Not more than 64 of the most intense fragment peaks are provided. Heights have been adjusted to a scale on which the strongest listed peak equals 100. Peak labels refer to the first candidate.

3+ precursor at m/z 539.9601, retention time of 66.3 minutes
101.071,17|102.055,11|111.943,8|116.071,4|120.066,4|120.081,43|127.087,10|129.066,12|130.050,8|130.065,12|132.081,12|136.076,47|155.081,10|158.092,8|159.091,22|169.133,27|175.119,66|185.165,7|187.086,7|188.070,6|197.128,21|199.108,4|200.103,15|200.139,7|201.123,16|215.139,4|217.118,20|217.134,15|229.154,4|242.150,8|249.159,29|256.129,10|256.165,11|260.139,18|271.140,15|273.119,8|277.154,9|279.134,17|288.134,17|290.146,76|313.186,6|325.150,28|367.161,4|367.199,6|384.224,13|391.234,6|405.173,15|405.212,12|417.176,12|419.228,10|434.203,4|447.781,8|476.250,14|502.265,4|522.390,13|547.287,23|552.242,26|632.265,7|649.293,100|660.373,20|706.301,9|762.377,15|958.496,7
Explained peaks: 175.119 y1, 290.146 y2, 405.173 y3, 552.242 y4, 649.293 y5, 325.150 y5++, 762.377 y6, 958.496 y8, 277.154 b2, 405.212 b3, 476.250 b4, 547.287 b5, 660.373 b6, 158.092 y1-NH3, 273.119 y2-NH3, 632.265 y5-NH3, 249.159 a2, 169.133 internal PV-CO, 197.128 internal PV, 200.103 internal QA, 242.150 internal IQ, 256.165 internal AAL, 271.140 internal QAA, 313.186 internal IQA, 384.224 internal IQAA, 101.071 immonium Q, 120.081 immonium F, 136.076 immonium Y
Proposed peptides:
- YIQAALPVLPFDDR	0.99
Formula: C76H116N18O21
Error: +1.4 ppm
Intensity explained: 67%
Cleavages seen: 11 of 13
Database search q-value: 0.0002
Observed mass: 1616.858 Da
Order not shown by the fragments: Y1-I2, P7-V8

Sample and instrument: organism=Synechococcus elongatus PCC 7942 = FACHB-805. Recorded for this sample: strain: PCC 7942; material: isolated thylakoid membranes; genotype: wild type; medium: BG11; treatment: growth light (40 µmol photons m-2 s-1); time: 14 days. The sample was digested using trypsin. The mass spectrometer used for acquisition was Q Exactive.